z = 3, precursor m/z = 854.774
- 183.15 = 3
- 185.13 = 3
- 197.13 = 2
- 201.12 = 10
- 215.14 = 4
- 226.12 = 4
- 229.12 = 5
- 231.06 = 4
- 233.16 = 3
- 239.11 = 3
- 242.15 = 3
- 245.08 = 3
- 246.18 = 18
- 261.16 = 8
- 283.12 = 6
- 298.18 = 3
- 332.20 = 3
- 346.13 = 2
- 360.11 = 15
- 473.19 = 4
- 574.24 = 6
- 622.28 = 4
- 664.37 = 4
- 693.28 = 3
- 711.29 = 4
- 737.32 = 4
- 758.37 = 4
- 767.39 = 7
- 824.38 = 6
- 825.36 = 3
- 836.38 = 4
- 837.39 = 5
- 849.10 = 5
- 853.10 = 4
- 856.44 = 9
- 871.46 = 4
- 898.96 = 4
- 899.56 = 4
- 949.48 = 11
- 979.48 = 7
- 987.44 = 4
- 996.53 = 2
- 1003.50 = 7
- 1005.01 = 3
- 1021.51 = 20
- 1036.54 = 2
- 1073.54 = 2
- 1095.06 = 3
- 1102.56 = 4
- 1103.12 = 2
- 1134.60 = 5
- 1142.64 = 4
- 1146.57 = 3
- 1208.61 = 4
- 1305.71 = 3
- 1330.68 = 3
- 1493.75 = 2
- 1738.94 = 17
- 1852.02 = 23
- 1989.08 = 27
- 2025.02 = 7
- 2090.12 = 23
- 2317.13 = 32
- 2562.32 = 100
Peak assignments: LT-H2O internal 197.13; EV-CO internal 201.12; LT internal 215.14; EV internal 229.12; b2 231.06; TH internal 239.11; DE internal 245.08; y2 246.18; b3 360.11; b4 473.19; b5 574.24; b6-H2O 693.28; b6 711.29; y6 767.39; b7 824.38; prec-NH3^3+ 849.10; y8 979.48; b8 987.44; b20^2+ 1208.61; y14 1738.94; y15 1852.02; y16 1989.08; b17 2025.02; y17 2090.12; b19 2317.13; prec 2562.32
Ranking:
- DDELTHLYTLILRPDQTYEVK (99%)
Chemical formula: C115H180N28O38 | Matched intensity: 67% | Protein match: Calreticulin (calr3a, Q6PE26) | Protein's organism: Danio rerio | Measured neutral mass: 2561.300 Da

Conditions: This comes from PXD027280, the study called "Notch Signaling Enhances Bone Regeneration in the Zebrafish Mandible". Organism(s): Danio rerio. The sample: material: regenerating mandible tissue. Proteolysis was carried out with trypsin. MS used: Q Exactive HF. Charge deconvolution was applied to those fragments whose charge was readable.